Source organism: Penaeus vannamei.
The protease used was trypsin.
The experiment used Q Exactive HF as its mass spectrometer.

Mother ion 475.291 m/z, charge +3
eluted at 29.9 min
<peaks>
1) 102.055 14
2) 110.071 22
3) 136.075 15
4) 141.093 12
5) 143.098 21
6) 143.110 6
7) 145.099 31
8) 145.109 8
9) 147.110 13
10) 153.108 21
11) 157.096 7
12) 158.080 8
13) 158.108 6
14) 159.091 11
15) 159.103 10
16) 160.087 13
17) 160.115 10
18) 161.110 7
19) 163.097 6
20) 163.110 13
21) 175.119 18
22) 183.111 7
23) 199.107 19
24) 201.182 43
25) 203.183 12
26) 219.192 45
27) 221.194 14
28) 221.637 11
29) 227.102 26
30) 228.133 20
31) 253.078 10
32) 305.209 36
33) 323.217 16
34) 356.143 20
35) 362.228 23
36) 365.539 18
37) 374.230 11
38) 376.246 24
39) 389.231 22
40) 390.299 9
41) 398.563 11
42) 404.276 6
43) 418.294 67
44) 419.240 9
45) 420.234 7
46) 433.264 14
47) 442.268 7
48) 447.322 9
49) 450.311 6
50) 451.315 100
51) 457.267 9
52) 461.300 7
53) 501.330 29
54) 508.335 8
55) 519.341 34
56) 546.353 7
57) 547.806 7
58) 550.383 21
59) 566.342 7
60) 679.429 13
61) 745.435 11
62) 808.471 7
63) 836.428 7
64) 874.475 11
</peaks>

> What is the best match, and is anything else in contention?
[iTRAQ8plex]-ITPEEVK[iTRAQ8plex] (prob. 99%)

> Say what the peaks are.
y1+ = 451.315 | b1+ = 418.294 | whole tag = 305.209 | b2+ = 519.341 | b2-H2O+ = 501.330 | y2+ = 550.383 | int PEE = 356.143 | immonium E = 102.055 | y3+ = 679.429 | b4+ = 745.435 | b5+ = 874.475 | a1+ = 390.299 | y4+ = 808.471

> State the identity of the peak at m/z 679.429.
It is y3+ at m/z 679.429: the last 3 residues (EVK), charge 1+.

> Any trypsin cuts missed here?
No, none.

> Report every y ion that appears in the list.
y1, y2, y3 and y4.